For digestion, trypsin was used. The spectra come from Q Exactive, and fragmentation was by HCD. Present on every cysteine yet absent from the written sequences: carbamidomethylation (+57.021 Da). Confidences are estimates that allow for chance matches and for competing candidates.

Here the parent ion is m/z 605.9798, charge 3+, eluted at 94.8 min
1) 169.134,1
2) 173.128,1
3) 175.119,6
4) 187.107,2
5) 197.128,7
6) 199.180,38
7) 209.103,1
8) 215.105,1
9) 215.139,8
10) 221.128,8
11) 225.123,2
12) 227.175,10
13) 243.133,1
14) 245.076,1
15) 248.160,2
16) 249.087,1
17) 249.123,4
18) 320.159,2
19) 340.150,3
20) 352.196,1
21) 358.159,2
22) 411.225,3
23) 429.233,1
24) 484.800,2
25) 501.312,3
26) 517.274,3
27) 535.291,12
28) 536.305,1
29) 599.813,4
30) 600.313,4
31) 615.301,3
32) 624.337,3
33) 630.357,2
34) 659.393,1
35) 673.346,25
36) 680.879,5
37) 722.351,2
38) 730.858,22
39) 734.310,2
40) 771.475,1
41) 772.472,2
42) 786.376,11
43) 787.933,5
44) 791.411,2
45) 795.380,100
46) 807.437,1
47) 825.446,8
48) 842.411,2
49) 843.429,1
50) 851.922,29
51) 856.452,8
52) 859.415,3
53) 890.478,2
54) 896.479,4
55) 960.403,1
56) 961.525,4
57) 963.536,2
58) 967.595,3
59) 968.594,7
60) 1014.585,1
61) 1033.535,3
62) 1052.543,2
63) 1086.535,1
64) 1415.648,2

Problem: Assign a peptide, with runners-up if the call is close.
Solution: IIEDFEGRPEENLVR
Confidence: high

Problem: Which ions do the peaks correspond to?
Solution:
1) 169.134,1 [none]
2) 173.128,1 [none]
3) 175.119,6 [y(1)]
4) 187.107,2 [none]
5) 197.128,7 [none]
6) 199.180,38 [a(2)]
7) 209.103,1 [none]
8) 215.105,1 [none]
9) 215.139,8 [int. IE-CO]
10) 221.128,8 [none]
11) 225.123,2 [int. IE-H2O]
12) 227.175,10 [b(2)]
13) 243.133,1 [int. IE]
14) 245.076,1 [int. ED]
15) 248.160,2 [none]
16) 249.087,1 [none]
17) 249.123,4 [none]
18) 320.159,2 [none]
19) 340.150,3 [int. IED-H2O]
20) 352.196,1 [none]
21) 358.159,2 [int. IED]
22) 411.225,3 [none]
23) 429.233,1 [none]
24) 484.800,2 [none]
25) 501.312,3 [y(4)]
26) 517.274,3 [none]
27) 535.291,12 [y(9)++]
28) 536.305,1 [none]
29) 599.813,4 [y(10)++]
30) 600.313,4 [y(10)++ 13C]
31) 615.301,3 [none]
32) 624.337,3 [none]
33) 630.357,2 [y(5)]
34) 659.393,1 [none]
35) 673.346,25 [y(11)++]
36) 680.879,5 [none]
37) 722.351,2 [y(12)-NH3++]
38) 730.858,22 [y(12)++]
39) 734.310,2 [none]
40) 771.475,1 [none]
41) 772.472,2 [none]
42) 786.376,11 [none]
43) 787.933,5 [none]
44) 791.411,2 [none]
45) 795.380,100 [y(13)++]
46) 807.437,1 [none]
47) 825.446,8 [none]
48) 842.411,2 [none]
49) 843.429,1 [none]
50) 851.922,29 [y(14)++]
51) 856.452,8 [y(7)]
52) 859.415,3 [none]
53) 890.478,2 [none]
54) 896.479,4 [none]
55) 960.403,1 [none]
56) 961.525,4 [none]
57) 963.536,2 [none]
58) 967.595,3 [none]
59) 968.594,7 [none]
60) 1014.585,1 [none]
61) 1033.535,3 [none]
62) 1052.543,2 [y(9)-NH3]
63) 1086.535,1 [none]
64) 1415.648,2 [none]